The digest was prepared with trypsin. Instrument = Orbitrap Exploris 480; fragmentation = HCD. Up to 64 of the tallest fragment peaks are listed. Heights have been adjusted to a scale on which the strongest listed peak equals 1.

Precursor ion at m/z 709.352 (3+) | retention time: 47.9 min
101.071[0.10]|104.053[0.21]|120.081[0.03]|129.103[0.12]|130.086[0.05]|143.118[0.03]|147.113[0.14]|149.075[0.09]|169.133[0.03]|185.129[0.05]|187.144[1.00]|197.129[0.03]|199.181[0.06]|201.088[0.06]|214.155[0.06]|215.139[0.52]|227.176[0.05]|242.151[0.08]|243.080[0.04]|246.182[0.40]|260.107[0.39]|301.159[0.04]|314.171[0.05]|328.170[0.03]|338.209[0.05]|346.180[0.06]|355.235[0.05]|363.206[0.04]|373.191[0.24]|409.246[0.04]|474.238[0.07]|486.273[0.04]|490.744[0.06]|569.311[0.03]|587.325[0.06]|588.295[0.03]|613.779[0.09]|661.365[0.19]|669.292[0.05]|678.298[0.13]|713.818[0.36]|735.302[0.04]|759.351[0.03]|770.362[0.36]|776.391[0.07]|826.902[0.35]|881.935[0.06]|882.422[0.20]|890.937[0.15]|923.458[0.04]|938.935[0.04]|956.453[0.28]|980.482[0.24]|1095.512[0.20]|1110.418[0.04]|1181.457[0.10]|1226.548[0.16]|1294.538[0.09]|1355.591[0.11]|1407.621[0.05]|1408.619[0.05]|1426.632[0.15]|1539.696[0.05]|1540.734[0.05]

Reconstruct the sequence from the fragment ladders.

The precursor appears at m/z 709.352 with charge 3+; its neutral mass is 2125.034 Da.

From a start of water plus a proton (19.018), the y ions read from the C-terminal end:
y1 147.113: +128.095 = K
y2 246.182: +99.069 = V
y 661.365: +415.183 = an unresolved gap
y 776.391: +115.026 = D
y 923.458: +147.067 = F
y 980.482: +57.024 = G
y 1095.512: +115.030 = D
y 1226.548: +131.036 = M
y 1355.591: +129.043 = E
y 1426.632: +71.041 = A
MH+ minus the last y ion: 699.41 = an unresolved gap

Here is the b series, read from the N-terminus and starting from a proton (1.007):
b2 215.139: +214.132 = a gap (could be L/I + T, in either order)
b3 346.180: +131.041 = M
b4 474.238: +128.058 = Q
b5 587.325: +113.087 = L/I

b 587.325 plus y 1426.632 differs from the neutral mass plus two protons by 113.09 = L/I

Partial sequence: {214.132}MQLLAEMDGFD{415.183}VK. Each L may be isoleucine.

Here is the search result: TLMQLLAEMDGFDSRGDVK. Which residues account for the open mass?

214.132: TL, 214.132 by calculation
415.183: SRGD, 415.182 by calculation
The whole peptide comes to 2125.018 Da, against 2125.034 measured.

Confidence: near certain
Assigned peaks: y1 at 147.113, y2 at 246.182, y6 at 661.365, y7 at 776.391, y8 at 923.458, y9 at 980.482, y9 2+ at 490.744, y10 at 1095.512, y11 at 1226.548, y11 2+ at 613.779, y12 at 1355.591, y12 2+ at 678.298, y13 at 1426.632, y13 2+ at 713.818, y14 2+ at 770.362, y15 2+ at 826.902, y16 2+ at 890.937, y17 2+ at 956.453, b2 at 215.139, b3 at 346.180, b4 at 474.238, b5 at 587.325, y1-H2O at 129.103, y1-NH3 at 130.086, y12-H2O 2+ at 669.292, y13-H2O at 1408.619, y16-H2O 2+ at 881.935, y16-NH3 2+ at 882.422, b2-H2O at 197.129, b3-H2O at 328.170, b5-H2O at 569.311, a2 at 187.144, LA internal at 185.129, LL-CO internal at 199.181, AE internal at 201.088, QL-CO internal at 214.155, LL internal at 227.176, QL internal at 242.151, MQ internal at 260.107, LAE internal at 314.171, QLL internal at 355.235, LMQ internal at 373.191, LMQL internal at 486.273, immonium Q at 101.071, immonium M at 104.053, immonium F at 120.081